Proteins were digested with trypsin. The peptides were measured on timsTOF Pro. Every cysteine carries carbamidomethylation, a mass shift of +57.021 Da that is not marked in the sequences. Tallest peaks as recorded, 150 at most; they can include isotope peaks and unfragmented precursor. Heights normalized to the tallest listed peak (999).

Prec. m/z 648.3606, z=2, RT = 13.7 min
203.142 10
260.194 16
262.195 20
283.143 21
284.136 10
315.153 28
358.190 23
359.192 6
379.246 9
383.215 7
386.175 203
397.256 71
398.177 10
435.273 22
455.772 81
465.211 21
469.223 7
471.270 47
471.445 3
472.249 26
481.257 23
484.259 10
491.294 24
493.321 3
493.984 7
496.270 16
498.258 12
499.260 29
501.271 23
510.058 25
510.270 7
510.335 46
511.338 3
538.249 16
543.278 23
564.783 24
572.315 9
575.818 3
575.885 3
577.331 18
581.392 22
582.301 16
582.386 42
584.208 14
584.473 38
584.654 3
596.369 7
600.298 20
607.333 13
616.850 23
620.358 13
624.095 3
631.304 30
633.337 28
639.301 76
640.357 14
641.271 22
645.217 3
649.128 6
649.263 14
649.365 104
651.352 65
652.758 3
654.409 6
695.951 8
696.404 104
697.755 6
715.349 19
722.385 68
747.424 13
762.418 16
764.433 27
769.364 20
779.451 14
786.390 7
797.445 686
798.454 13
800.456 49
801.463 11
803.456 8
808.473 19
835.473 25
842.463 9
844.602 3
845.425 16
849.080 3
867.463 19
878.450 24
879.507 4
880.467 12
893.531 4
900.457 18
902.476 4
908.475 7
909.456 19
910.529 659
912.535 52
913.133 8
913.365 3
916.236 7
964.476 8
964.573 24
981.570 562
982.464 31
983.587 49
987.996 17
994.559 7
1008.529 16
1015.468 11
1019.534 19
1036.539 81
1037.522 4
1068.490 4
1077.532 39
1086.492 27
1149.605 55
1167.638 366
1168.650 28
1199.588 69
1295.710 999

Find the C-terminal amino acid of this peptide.
K (lysine).

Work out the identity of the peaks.
260.19 y2, 397.26 y3, 510.34 y4, 696.40 y6, 797.45 y7, 910.53 y8, 455.77 y8++, 981.57 y9, 491.29 y9++, 1167.64 y10, 386.18 b4, 499.26 b5, 715.35 b7, 786.39 b8, 1036.54 b10, 1149.61 b11, 379.25 y3-H2O, 493.32 y4-NH3, 779.45 y7-H2O, 575.82 y10-NH3++, 481.26 b5-H2O, 582.30 b6-H2O, 471.27 a5, 1008.53 a10, 1295.71 p, 435.27 int(ALHI), 511.34 y4 isotope, 798.45 y7 isotope, 1168.65 y10 isotope

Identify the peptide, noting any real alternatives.
GAWALTDALHIK (confident, 99%)

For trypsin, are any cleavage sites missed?
Count: 0.

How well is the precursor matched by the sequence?
The error is +2.5 ppm relative to the theoretical m/z of 648.3590.

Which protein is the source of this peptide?
Lactaldehyde reductase (fucO, P0A9S2), residues 208 to 219.